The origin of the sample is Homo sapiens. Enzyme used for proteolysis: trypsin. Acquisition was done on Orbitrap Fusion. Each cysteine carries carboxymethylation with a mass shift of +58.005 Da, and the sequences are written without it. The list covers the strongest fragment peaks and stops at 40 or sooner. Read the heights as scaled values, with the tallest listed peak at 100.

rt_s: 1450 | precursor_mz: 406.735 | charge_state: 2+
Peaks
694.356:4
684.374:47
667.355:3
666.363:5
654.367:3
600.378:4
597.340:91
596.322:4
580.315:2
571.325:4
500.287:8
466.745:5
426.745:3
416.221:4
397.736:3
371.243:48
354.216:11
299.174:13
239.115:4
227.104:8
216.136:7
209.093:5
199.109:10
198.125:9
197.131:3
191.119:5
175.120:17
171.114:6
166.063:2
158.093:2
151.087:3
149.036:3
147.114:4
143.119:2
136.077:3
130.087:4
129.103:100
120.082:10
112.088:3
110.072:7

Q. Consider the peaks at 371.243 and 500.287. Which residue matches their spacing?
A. Gap 129.044: glutamate (E), residue mass 129.043.

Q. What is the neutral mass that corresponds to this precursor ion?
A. That works out to 811.455 Da: (m/z − 1.00728) × 2.

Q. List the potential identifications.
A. KSPEPVR
Certainty: 99%

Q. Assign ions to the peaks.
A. [(112.088, "immonium R-NH3"), (158.093, "y1-NH3"), (175.120, "y1"), (197.131, "int PV"), (198.125, "b2-H2O"), (199.109, "b2-NH3"), (209.093, "int PE-H2O"), (216.136, "b2"), (227.104, "int PE"), (299.174, "y5++"), (354.216, "y3-NH3"), (371.243, "y3"), (397.736, "precursor-H2O++"), (500.287, "y4"), (580.315, "y5-NH3"), (597.340, "y5"), (666.363, "y6-H2O"), (684.374, "y6")]